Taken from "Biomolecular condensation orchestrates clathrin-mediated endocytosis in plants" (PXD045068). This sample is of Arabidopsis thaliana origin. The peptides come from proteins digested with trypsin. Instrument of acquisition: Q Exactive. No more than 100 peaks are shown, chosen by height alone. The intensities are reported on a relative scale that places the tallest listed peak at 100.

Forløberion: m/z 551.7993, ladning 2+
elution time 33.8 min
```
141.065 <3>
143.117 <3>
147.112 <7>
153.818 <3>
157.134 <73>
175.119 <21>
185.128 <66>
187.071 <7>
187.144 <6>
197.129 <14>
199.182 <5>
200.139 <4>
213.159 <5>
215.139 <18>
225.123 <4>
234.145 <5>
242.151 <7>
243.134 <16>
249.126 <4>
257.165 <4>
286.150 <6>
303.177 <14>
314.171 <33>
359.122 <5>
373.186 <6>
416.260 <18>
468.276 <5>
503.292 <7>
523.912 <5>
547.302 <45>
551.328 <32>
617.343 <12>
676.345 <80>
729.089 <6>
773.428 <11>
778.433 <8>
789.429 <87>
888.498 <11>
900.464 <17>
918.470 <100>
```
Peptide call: ALEIEMLQR
Conf.: high
Other contenders: n/a
Error: -1.1 ppm; Bond coverage: 7 of 8; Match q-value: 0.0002; Order taken from the database: A1-L2
Assignments: a2 = 157.134 | y1 = 175.119 | b2 = 185.128 | internal LE-CO = 215.139 | internal LE-H2O = 225.123 | internal LQ = 242.151 | internal LE = 243.134 | y2-NH3 = 286.150 | y2 = 303.177 | b3 = 314.171 | y3 = 416.260 | y4 = 547.302 | y5 = 676.345 | y6 = 789.429 | y7-H2O = 900.464 | y7 = 918.470